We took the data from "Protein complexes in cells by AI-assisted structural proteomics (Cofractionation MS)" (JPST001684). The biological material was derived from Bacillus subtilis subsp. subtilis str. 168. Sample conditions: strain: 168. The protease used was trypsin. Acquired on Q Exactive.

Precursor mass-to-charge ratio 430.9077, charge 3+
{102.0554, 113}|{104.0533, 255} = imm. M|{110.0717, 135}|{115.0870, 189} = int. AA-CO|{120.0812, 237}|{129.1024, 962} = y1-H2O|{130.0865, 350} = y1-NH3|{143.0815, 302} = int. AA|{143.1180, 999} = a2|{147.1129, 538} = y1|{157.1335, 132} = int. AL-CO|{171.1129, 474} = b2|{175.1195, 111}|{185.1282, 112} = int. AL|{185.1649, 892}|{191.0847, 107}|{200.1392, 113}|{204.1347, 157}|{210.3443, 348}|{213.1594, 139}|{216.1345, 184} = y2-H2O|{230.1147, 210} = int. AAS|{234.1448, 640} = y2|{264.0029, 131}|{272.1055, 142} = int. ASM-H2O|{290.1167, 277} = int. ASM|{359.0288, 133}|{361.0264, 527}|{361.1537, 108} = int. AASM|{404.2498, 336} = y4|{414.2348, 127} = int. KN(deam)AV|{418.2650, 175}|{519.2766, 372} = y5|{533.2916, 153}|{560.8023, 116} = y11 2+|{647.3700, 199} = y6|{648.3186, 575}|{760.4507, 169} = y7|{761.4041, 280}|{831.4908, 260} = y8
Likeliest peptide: VAASMALKN(deam)AVSK
Confidence in the match: 99%
Modifications: deamidation on N9
Formula: C55H99N15O18S
Monoisotopic mass: 1289.7013 Da
Matched intensity: 63%
Source protein: Elongation factor G (fusA, P80868)
Protein positions: 582-594
Species: Bacillus subtilis
Precursor neutral mass: 1289.701 Da